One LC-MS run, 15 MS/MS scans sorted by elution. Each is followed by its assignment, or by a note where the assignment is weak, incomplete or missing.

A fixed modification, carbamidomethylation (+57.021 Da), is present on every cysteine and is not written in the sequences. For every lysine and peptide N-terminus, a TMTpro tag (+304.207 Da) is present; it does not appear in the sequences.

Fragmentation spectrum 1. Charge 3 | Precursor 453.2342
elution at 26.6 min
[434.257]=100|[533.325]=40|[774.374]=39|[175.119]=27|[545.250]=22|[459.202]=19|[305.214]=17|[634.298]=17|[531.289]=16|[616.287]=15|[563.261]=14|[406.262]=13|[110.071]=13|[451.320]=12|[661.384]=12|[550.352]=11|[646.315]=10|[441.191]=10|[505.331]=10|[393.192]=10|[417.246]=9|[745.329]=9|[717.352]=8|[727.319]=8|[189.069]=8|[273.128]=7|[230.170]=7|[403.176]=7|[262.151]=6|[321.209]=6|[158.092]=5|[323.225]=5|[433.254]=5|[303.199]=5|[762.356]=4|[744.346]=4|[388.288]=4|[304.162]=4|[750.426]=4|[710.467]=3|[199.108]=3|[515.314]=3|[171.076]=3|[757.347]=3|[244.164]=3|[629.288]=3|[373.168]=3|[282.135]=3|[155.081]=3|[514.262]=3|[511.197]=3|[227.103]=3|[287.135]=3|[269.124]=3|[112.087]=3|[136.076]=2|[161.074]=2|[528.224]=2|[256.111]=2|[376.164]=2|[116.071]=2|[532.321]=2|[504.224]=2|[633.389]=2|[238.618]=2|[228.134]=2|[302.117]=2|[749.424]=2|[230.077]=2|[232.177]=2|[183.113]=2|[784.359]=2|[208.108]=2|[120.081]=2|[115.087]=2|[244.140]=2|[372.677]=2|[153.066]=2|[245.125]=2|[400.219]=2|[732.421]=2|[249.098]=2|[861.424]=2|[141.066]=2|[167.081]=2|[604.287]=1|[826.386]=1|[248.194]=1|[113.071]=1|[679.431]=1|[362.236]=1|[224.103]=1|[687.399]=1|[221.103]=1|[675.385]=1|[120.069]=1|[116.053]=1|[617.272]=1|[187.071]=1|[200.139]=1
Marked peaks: nothing assigned
Top candidate: no confident match

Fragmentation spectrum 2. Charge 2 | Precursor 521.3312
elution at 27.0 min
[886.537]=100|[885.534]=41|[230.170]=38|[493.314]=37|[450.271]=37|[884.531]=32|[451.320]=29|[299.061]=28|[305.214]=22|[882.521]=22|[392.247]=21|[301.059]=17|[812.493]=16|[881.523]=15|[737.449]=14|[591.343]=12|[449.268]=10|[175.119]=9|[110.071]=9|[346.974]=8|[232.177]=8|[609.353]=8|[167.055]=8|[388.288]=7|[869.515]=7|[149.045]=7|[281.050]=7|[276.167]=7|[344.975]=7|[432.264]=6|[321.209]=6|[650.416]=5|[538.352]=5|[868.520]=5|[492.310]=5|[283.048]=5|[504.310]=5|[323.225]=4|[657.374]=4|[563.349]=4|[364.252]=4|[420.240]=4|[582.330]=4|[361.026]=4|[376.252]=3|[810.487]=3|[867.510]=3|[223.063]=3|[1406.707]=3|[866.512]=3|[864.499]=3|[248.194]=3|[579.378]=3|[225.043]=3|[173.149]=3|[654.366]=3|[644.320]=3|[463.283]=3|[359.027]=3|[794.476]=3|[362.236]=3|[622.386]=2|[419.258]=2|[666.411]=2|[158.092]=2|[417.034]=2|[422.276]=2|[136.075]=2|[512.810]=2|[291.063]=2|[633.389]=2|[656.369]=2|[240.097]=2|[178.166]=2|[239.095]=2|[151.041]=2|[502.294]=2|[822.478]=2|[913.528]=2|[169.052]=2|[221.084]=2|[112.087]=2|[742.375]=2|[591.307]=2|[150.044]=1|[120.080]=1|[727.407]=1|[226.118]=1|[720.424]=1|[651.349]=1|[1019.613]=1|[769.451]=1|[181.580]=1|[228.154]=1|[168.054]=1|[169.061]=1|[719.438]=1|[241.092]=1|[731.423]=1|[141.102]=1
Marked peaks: nothing assigned
Top candidate: no peptide assigned

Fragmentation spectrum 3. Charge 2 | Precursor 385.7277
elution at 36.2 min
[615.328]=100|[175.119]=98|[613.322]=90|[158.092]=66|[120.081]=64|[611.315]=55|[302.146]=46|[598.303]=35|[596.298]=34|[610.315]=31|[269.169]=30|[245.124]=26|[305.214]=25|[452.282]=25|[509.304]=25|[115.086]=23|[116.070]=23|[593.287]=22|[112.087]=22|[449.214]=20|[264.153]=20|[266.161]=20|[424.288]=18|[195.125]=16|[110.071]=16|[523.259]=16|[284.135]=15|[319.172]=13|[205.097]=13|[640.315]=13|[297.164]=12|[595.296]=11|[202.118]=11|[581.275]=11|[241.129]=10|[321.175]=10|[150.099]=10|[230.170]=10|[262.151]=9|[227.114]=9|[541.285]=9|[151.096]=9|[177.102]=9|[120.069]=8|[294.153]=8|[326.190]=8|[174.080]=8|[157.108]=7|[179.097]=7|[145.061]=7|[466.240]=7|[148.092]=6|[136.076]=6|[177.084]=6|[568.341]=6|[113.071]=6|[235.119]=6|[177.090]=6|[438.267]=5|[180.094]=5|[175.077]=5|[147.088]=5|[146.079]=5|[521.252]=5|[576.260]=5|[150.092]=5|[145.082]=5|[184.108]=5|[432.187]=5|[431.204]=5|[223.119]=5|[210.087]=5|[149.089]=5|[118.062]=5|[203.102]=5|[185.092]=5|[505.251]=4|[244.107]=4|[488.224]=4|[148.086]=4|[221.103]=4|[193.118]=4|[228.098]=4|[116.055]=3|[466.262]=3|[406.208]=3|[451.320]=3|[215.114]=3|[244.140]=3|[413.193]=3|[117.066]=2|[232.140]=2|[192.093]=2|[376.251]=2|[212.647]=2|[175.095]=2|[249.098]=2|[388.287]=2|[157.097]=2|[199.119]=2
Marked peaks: nothing assigned
Top candidate: no peptide assigned

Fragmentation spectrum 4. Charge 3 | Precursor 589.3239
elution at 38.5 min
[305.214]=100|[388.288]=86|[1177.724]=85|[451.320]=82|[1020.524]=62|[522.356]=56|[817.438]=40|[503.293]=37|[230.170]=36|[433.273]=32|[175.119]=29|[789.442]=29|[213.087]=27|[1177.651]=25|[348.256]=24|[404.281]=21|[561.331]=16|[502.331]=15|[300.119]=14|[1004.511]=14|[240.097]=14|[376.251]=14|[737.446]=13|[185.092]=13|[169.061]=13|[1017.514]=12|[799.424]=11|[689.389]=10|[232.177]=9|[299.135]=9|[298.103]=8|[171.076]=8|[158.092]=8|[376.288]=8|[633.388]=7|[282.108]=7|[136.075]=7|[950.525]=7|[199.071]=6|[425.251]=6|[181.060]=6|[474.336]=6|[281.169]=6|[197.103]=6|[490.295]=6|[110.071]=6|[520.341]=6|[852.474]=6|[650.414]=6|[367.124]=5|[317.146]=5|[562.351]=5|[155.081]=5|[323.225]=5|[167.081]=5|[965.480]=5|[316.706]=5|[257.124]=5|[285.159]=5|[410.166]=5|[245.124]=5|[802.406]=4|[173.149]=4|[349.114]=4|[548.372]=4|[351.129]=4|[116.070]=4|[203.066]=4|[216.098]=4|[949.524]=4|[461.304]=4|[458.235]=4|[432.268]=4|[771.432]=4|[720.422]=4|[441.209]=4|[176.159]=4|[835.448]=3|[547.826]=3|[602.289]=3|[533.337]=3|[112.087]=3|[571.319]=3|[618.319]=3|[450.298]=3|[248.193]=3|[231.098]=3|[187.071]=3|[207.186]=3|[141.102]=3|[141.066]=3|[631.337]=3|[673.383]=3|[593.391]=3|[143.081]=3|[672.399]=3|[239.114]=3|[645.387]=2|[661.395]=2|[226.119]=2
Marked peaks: nothing assigned
Top candidate: no confident match

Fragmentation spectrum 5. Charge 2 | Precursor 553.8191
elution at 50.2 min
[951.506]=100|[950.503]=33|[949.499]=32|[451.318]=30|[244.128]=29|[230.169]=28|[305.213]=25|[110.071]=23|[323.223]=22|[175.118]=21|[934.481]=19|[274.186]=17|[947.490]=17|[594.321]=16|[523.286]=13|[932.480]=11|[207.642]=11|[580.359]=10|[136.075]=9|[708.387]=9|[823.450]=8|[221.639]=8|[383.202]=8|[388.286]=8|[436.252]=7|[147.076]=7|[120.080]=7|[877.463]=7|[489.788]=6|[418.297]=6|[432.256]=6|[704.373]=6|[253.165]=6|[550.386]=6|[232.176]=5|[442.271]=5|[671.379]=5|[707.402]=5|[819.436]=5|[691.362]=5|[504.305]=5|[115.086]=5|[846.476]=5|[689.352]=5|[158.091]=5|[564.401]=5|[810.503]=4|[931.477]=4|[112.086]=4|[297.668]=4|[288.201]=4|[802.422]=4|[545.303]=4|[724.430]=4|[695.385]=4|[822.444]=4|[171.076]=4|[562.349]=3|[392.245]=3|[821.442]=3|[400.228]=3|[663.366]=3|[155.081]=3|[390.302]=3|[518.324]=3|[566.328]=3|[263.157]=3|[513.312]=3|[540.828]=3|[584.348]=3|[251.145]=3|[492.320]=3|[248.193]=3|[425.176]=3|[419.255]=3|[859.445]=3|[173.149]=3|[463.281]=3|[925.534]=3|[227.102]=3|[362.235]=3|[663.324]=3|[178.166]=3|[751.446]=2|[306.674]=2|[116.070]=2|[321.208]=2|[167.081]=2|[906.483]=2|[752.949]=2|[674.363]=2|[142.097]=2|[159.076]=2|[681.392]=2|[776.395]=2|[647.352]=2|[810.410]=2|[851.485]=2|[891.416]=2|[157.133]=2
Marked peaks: nothing assigned
Top candidate: none found

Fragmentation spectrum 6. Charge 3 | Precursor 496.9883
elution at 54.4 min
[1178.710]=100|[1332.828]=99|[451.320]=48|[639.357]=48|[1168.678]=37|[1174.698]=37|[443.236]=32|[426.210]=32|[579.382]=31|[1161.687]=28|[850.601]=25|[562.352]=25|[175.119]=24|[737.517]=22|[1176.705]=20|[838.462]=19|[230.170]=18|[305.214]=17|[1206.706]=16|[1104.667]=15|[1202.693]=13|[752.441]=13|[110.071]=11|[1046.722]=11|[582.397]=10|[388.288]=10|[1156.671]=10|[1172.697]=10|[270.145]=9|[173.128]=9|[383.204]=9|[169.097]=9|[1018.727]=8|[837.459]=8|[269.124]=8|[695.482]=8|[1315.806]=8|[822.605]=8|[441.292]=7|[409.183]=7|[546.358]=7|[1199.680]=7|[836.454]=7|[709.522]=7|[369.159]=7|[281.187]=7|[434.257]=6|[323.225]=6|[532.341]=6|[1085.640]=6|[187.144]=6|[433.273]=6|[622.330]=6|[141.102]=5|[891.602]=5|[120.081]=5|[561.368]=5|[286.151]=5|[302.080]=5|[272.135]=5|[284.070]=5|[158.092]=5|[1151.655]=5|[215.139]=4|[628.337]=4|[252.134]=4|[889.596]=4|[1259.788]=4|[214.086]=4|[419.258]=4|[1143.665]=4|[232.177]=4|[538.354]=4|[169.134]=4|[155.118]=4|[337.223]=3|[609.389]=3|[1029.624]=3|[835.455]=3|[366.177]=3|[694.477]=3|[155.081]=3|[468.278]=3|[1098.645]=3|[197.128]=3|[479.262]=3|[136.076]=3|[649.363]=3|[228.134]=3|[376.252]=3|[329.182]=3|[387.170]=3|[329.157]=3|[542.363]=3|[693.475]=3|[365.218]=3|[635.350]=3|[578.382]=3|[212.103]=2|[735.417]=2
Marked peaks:
175.119 → y1 +R
443.236 → y4 +PGN
639.357 → y6 +PV
752.441 → y7 +I
737.517 → b1 +K
850.601 → b2 +I
1046.722 → b4 +PV
158.092 → y1-NH3
272.135 → y2-NH3
329.157 → y3-NH3
426.210 → y4-NH3
622.330 → y6-NH3
735.417 → y7-NH3
709.522 → a1
822.605 → a2
1018.727 → a4
269.124 → PGN internal
305.214 → intact tag
Top candidate: KIPVPGNR (low)

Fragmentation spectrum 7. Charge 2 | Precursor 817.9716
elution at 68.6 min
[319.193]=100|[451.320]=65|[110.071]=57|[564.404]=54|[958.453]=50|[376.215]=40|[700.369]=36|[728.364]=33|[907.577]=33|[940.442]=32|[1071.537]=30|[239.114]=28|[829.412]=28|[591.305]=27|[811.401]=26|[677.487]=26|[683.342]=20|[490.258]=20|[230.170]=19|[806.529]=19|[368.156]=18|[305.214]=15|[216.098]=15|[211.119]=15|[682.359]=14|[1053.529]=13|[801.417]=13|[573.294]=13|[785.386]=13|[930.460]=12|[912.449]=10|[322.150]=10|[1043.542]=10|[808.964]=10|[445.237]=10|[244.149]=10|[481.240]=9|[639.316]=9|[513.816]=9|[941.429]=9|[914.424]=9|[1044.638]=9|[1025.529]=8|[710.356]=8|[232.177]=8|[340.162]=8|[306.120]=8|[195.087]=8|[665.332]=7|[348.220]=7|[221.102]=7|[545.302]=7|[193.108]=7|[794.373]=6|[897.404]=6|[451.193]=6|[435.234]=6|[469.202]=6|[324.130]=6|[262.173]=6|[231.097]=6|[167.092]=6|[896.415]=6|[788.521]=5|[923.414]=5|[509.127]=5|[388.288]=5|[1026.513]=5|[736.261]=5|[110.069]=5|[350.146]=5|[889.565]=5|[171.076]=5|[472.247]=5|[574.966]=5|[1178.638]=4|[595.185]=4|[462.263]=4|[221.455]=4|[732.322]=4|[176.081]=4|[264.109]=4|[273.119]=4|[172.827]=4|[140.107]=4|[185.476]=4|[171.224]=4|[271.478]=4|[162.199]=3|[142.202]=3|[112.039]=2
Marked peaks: nothing assigned
Top candidate: no confident match

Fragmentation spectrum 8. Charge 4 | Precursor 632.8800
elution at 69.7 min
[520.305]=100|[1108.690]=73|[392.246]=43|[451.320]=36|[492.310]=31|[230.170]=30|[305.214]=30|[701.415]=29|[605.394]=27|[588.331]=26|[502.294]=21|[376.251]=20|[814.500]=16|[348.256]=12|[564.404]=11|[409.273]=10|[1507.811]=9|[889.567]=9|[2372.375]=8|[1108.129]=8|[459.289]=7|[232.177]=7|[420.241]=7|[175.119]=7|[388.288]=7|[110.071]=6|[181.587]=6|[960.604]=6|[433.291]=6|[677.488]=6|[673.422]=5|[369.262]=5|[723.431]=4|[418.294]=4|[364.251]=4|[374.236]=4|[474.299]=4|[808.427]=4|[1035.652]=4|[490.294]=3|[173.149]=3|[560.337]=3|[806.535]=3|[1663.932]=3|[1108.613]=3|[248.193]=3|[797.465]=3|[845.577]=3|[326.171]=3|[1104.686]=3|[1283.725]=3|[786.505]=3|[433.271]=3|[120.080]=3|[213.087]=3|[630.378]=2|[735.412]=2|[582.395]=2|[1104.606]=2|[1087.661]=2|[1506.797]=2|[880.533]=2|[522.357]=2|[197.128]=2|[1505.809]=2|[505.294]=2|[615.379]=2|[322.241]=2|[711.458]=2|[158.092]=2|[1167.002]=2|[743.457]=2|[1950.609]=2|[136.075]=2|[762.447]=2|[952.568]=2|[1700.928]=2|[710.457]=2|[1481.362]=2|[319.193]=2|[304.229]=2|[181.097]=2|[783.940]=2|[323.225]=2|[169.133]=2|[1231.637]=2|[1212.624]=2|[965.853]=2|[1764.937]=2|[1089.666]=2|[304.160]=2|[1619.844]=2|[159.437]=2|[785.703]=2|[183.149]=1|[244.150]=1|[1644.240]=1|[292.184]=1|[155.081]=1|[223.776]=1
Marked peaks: nothing assigned
Top candidate: unidentified

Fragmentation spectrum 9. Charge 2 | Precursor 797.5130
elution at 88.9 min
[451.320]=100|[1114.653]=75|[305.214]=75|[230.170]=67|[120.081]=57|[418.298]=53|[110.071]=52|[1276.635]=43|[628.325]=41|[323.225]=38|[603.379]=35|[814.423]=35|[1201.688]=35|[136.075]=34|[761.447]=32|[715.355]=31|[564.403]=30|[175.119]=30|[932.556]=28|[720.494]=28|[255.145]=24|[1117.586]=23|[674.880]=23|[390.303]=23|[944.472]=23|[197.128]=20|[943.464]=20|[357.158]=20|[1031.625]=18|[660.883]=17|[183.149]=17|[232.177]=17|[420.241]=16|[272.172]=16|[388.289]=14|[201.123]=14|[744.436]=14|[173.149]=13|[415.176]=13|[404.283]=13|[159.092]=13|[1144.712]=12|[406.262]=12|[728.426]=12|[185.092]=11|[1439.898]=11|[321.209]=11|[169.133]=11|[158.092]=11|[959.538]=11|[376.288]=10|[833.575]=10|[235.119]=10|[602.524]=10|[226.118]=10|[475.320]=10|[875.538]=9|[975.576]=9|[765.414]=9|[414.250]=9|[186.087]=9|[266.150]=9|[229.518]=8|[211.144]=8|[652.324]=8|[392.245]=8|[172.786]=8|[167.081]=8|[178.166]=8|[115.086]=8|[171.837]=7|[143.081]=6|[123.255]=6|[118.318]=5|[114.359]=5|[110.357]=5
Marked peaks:
451.320 → y1 +K
564.403 → y2 +I
720.494 → y4 +GV
833.575 → y5 +L
418.298 → b1 +L
475.320 → b2 +G
603.379 → b3 +Q
761.447 → b5 +AS
390.303 → a1
305.214 → intact tag
Top candidate: LGQASLGVIK (fairly high)

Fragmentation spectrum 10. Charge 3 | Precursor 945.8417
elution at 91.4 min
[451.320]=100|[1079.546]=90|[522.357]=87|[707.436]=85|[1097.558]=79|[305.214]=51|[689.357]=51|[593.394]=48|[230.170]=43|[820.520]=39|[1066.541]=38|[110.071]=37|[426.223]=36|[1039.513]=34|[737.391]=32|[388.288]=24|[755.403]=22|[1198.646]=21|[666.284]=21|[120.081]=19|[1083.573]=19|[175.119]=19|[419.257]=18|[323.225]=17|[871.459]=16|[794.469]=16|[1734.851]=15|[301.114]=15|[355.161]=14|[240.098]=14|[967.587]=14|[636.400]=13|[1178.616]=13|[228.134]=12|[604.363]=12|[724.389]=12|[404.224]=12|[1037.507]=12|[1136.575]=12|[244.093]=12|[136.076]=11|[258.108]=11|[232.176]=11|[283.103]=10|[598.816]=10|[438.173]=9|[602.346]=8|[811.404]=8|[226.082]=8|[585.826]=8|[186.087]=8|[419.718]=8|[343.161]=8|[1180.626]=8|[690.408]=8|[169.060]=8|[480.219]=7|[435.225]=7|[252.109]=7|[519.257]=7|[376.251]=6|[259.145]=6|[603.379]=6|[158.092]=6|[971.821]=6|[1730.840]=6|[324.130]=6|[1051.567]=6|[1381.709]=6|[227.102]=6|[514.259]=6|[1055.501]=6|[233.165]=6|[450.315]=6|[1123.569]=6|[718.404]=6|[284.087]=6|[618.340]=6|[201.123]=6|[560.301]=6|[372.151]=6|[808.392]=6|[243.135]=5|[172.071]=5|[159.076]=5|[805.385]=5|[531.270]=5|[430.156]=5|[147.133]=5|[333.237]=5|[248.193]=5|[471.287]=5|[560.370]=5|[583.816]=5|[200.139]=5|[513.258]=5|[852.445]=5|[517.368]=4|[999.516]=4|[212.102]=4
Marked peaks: nothing assigned
Top candidate: no reliable match

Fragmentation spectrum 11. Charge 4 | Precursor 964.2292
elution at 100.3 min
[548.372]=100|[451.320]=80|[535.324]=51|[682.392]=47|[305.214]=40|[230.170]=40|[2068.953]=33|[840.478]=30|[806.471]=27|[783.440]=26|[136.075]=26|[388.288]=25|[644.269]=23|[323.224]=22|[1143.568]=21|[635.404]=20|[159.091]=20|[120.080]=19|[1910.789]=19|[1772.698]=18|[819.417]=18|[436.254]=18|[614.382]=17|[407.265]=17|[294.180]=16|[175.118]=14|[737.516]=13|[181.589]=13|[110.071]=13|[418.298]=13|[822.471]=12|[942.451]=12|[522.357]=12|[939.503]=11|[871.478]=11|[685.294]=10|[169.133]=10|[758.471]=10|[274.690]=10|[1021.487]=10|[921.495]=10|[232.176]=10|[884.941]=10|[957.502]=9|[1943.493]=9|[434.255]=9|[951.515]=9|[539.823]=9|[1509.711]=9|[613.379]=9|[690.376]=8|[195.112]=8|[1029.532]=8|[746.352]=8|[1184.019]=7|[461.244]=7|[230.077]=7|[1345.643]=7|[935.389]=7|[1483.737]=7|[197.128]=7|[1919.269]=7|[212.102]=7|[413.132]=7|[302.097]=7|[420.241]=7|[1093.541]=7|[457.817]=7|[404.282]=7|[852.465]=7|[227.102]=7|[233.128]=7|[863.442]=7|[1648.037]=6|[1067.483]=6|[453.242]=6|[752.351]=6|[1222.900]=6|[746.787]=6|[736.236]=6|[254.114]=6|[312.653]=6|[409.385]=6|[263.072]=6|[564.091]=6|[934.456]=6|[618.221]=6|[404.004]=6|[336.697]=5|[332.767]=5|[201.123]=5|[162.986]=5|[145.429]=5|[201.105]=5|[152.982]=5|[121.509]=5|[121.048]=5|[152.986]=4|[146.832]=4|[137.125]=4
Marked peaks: nothing assigned
Top candidate: no peptide assigned

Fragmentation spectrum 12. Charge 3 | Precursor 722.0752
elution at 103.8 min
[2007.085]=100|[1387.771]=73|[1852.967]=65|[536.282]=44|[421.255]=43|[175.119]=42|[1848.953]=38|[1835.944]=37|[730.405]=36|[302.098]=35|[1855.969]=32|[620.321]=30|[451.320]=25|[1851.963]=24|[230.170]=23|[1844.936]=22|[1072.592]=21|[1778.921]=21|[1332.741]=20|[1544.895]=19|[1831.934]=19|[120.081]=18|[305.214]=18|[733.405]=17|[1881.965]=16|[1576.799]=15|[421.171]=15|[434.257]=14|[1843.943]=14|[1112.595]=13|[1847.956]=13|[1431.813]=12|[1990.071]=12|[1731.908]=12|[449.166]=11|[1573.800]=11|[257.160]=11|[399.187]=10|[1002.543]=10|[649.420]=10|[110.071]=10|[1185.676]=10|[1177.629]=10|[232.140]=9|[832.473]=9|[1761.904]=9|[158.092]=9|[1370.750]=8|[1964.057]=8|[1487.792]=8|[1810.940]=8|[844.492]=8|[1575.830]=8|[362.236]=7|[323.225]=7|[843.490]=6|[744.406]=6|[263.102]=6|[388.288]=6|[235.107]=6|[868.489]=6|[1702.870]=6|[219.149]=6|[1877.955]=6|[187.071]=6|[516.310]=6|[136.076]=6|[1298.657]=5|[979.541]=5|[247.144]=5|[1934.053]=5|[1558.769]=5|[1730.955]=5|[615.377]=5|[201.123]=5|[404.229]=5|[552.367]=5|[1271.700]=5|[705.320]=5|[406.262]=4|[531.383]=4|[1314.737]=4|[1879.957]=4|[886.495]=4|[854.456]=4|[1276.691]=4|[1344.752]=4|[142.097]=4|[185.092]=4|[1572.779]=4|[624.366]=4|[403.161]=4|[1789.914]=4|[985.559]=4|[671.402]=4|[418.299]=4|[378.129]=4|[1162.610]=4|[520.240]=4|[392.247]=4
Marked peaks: nothing assigned
Top candidate: not identified

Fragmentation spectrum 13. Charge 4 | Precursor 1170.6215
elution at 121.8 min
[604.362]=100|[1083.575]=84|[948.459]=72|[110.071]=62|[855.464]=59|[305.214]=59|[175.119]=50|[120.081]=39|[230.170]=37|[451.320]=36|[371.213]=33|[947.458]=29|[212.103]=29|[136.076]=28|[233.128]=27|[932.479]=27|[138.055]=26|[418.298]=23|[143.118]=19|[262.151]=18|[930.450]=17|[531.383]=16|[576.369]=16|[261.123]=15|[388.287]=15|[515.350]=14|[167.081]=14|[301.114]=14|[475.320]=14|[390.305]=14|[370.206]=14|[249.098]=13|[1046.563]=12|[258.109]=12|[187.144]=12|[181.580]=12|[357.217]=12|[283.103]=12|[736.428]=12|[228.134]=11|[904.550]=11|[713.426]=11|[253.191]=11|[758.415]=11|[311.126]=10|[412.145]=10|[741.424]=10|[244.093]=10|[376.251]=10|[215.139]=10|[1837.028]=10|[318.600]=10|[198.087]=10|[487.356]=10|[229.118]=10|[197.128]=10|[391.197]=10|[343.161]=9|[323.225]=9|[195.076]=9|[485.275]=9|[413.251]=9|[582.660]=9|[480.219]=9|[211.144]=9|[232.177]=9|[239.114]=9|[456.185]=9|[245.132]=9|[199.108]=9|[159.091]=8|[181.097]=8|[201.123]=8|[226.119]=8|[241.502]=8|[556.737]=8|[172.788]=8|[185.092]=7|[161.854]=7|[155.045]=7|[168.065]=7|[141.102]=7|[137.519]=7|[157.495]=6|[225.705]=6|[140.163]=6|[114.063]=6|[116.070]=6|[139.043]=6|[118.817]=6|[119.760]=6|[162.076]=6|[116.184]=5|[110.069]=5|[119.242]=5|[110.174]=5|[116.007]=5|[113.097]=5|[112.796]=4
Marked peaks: nothing assigned
Top candidate: not identified

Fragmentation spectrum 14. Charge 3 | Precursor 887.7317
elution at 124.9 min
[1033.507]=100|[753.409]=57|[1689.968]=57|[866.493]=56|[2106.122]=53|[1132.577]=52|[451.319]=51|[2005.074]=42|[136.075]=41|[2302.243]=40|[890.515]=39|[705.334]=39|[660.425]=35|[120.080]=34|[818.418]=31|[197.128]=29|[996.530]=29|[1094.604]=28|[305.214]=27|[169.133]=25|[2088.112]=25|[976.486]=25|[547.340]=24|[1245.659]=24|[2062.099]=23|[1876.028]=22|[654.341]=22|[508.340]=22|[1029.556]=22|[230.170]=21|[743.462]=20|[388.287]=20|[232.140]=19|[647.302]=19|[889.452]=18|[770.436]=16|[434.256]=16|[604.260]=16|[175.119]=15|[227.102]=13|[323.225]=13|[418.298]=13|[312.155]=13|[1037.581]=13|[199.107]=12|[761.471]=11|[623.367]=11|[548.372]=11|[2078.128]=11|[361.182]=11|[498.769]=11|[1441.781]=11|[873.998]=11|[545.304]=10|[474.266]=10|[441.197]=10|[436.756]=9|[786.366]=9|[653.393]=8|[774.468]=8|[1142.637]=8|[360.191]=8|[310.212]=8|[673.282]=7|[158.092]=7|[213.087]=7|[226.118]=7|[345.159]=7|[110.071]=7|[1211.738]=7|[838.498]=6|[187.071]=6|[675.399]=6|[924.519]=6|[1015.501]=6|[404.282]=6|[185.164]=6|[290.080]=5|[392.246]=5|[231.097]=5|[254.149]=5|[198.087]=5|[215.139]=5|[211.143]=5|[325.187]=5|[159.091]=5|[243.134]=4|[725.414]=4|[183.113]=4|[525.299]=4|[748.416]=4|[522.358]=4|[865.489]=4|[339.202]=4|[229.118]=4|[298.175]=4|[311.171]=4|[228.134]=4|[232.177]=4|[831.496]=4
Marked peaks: nothing assigned
Top candidate: not identified

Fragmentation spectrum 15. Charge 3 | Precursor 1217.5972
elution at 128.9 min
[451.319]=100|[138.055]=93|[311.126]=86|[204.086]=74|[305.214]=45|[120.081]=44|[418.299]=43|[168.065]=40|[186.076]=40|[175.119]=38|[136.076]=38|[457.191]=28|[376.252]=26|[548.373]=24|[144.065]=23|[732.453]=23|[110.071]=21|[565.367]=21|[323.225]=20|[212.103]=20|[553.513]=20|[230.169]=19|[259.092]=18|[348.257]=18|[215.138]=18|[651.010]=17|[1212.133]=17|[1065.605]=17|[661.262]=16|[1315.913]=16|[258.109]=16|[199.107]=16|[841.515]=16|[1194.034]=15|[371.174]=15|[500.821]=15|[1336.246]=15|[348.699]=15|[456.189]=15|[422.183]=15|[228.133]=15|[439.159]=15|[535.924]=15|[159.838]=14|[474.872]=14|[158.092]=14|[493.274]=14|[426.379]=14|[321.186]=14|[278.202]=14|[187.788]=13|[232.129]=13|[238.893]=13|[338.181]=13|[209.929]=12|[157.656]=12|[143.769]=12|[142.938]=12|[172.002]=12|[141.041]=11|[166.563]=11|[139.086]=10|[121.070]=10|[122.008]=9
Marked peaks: nothing assigned
Top candidate: no peptide assigned

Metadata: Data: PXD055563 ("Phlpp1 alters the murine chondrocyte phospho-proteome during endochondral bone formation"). Sampled organism(s): Mus musculus. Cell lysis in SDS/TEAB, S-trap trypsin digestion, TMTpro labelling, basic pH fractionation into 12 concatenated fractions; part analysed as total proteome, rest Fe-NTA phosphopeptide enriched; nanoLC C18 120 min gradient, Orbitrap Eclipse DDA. Conditions of this sample: material: chondrocytes; extract: total protein (unenriched); fraction: 07. The proteins underwent trypsin digestion.